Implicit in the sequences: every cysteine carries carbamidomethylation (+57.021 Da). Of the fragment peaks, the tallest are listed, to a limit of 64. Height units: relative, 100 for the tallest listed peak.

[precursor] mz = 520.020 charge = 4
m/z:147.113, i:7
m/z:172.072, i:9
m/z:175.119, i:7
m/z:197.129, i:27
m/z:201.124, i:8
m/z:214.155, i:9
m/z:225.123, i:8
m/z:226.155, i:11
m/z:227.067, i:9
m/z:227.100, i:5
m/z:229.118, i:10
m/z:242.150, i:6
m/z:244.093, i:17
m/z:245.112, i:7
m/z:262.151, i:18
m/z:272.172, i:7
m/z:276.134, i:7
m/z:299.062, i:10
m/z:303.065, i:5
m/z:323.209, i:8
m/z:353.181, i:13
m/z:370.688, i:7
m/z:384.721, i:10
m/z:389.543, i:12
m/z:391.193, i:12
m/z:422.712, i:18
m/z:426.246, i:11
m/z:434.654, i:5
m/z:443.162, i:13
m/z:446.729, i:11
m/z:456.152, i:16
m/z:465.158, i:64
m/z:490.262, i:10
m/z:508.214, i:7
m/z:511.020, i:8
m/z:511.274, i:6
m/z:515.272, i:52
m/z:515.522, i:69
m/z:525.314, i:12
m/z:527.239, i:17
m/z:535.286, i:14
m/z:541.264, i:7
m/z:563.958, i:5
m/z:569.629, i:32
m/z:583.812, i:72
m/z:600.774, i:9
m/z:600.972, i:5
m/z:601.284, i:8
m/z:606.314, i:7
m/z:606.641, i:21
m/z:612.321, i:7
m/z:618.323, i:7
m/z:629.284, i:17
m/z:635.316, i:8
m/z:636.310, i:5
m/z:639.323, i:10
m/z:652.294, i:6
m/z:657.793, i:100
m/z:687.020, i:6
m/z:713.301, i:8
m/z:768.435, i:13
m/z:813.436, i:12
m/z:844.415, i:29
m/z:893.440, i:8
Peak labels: 175.119 y1+, 262.151 y2+, 391.193 y3+, 490.262 y4+, 618.323 y5+, 844.415 y7+, 422.712 y7++, 535.286 y9++, 583.812 y10++, 389.543 y10+++, 569.629 y15+++, 612.321 y16+++, 639.323 y11-H2O++, 225.123 b2-H2O+, 353.181 b3-H2O+, 893.440 b8-H2O+, 515.522 p-H2O++++, 323.209 PPK internal
Peptide call: Q(deam)LQGPEKEPPKPEQVESR (0.45) or QLQ(deam)GPEKEPPKPEQVESR (0.30) or QLQGPEKEPPKPEQVESR with an M+1 precursor (0.20)
Protein: Perilipin-3 (PLIN3, O60664); Neutral mass: 2076.051 Da

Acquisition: The specimen is from Homo sapiens. The sample: material: glioblastoma cell line cells. Precursors were fragmented using HCD.